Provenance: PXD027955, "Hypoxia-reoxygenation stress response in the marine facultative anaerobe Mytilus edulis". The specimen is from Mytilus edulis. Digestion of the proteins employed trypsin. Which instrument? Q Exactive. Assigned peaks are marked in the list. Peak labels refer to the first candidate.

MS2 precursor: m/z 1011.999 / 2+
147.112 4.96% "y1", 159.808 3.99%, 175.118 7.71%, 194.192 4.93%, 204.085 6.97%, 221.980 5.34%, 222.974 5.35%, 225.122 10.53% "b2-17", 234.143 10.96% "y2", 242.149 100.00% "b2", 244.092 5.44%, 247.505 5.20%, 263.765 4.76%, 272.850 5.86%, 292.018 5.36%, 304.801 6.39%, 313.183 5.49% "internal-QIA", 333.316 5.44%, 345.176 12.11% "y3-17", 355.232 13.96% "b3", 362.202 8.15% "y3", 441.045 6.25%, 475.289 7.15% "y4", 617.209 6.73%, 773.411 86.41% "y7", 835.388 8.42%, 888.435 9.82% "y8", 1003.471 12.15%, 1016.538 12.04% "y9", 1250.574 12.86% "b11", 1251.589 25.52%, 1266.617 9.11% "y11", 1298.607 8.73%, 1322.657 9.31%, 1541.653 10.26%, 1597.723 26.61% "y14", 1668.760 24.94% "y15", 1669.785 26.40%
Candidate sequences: {"LQIASDESYKDPSNIQSK": "99%"}
Bond coverage: 11 of 17
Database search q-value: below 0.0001
Protein's organism: Mytilus edulis
Neutral mass: 2021.983 Da